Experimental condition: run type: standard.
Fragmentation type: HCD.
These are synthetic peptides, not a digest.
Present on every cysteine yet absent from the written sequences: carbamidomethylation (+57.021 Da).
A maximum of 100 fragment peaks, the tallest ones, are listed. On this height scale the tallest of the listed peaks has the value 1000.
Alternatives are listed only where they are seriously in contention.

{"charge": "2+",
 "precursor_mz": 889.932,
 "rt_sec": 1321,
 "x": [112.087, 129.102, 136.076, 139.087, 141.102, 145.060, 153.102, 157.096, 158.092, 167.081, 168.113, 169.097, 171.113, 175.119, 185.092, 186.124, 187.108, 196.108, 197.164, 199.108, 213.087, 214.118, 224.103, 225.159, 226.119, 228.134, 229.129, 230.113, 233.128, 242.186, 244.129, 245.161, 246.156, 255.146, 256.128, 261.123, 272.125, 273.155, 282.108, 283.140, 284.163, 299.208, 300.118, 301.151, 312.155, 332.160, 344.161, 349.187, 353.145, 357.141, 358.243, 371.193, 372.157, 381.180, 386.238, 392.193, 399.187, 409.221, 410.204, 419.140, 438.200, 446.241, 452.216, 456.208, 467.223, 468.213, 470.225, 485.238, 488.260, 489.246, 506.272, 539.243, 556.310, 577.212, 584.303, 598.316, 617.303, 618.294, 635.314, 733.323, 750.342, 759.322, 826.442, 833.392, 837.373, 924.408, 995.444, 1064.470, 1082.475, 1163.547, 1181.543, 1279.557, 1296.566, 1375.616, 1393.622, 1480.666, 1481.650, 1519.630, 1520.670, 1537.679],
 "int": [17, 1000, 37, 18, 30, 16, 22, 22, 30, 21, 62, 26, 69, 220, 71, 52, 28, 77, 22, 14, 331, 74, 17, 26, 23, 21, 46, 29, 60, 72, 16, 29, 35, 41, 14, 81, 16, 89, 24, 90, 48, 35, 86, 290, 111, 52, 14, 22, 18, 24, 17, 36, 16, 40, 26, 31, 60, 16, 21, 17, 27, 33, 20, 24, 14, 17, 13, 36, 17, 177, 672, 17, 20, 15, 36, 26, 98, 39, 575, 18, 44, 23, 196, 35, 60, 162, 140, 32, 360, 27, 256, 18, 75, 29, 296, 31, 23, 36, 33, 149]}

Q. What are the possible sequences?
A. IKGSPDVSASSDEPYAR - 0.99

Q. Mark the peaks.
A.
y1 175.119
y2 246.156
y3 409.221
y4 506.272
y5 635.314
y6 750.342
y7 837.373
y8 924.408
y9 995.444
y10 1082.475
y11 1181.543
y12 1296.566
y13 1393.622
y14 1480.666
y15 1537.679
y16++ 833.392
b2 242.186
b3 299.208
b4 386.238
b6 598.316
y1-NH3 158.092
y2-NH3 229.129
y3-NH3 392.193
y4-H2O 488.260
y4-NH3 489.246
y5-H2O 617.303
y5-NH3 618.294
y10-H2O 1064.470
y13-H2O 1375.616
b2-NH3 225.159
a4 358.243
int GS 145.060
int SP-CO 157.096
int SP-H2O 167.081
int VS-H2O 169.097
int SP 185.092
int KG 186.124
int VS 187.108
int PD 213.087
int PY-CO 233.128
int KGS-H2O 255.146
int PY 261.123
int KGS 273.155
int SPD-H2O 282.108
int SPD 300.118
int PDV 312.155
int PYA 332.160
int GSPD 357.141
int SPDV 399.187
int SSDE 419.140
int PDVSA 470.225
R-NH3 immonium 112.087
Y immonium 136.076

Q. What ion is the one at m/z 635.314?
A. The ion y5 gives the peak at m/z 635.314; it corresponds to the last 5 residues (EPYAR), charge 1+.

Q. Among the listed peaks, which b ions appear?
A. b2, b3, b4 and b6.

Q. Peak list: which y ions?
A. y1, y2, y3, y4, y5, y6, y7, y8, y9, y10, y11, y12, y13, y14, y15 and y16.